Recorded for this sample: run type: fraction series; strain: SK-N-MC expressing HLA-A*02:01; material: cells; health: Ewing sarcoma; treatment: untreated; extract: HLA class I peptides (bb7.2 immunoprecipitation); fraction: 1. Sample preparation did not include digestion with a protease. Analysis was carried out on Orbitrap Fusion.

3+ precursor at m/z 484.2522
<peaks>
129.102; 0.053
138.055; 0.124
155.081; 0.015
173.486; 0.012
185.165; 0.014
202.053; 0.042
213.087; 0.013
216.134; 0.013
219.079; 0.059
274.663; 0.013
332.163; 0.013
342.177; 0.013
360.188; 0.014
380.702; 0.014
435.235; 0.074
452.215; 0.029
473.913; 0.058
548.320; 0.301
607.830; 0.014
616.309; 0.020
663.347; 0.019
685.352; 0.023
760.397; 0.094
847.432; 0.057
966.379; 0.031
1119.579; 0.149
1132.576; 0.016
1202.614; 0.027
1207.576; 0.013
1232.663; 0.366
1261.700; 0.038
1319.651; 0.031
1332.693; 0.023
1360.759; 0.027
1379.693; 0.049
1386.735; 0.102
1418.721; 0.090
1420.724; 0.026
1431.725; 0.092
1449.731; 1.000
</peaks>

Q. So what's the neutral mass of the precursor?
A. 1449.735 Da, i.e. (m/z − 1.00728) × 3.

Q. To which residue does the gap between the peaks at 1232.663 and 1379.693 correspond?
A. With a residue mass of 147.035, methionine (M) with oxidation matches the gap of 147.030.

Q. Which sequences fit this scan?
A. AM[Oxidation]LGSKSPDPYRL, 0.99

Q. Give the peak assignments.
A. b(2)-CH4SO 155.081, b(2) 219.079, y(4)++ 274.663, b(3) 332.163, int GSKS 360.188, y(6)++ 380.702, b(9)++ 452.215, y(4) 548.320, y(11)-H2O++ 607.830, y(5) 663.347, y(6) 760.397, y(7) 847.432, y(10) 1119.579, y(11) 1232.663, b(12) 1319.651, y(12) 1379.693

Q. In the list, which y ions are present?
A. y4, y5, y6, y7, y10, y11 and y12.

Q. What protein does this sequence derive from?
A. Protein SON (SON, P18583), residues 904 to 916.

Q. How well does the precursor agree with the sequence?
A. Against the calculated m/z of 484.2501, the error is +4.2 ppm.

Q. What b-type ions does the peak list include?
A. b2, b3, b9 and b12.